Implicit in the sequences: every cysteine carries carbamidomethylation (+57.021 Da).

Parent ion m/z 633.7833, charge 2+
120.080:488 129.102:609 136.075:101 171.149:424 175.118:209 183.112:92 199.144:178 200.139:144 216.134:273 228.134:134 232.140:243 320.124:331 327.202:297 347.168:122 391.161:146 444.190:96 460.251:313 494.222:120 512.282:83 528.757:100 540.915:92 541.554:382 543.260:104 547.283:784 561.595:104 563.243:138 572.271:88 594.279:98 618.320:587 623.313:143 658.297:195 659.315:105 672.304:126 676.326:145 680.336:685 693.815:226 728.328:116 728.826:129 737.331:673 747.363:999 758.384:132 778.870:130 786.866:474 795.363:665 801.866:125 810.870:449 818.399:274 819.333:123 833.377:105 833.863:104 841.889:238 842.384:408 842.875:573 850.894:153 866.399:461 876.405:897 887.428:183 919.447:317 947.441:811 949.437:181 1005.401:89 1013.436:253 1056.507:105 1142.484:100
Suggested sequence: DGFAEEAPSTSR (0.99)
Modified residues: none
Molecular formula: C52H79N15O22
Monoisotopic mass: 1265.5524 Da
Error: -0.3 ppm
Share of listed intensity explained: 30%
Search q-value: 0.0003
Source protein: Non-structural maintenance of chromosomes element 3 homolog (NSMCE3, Q96MG7)
Taxon: Homo sapiens
Observed mass: 1265.552 Da
Ions assigned:
175.12  y(1)
547.28  y(5)
618.32  y(6)
747.36  y(7)
876.41  y(8)
947.44  y(9)
320.12  b(3)
391.16  b(4)
120.08  F immonium
Likely also present: SKPGAAM[Oxidation]VEM[Oxidation]ADGYAVDR, charge 3, m/z 633.96; its peaks: b(2) 216.13, y(4) 460.25, b(6) 512.28, y(5) 623.31, b(7) 659.32, y(6) 680.34, b(8) 758.38, y(7) 795.36, y(8) 866.40, b(9) 887.43, y(9) 1013.44, y(10) 1142.48

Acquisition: The sample material stems from Homo sapiens. Recorded for this sample: strain: JVM2; material: nuclear protein extract; genotype: BioID2-SOX11 fusion; treatment: doxycycline 0.1 ug/mL and biotin 50 uM; time: 24 h; extract: streptavidin pull-down of biotinylated proteins. The enzyme used for digestion was trypsin. The peptide ions were fragmented by HCD; the mass spectrometer was Orbitrap Fusion Lumos.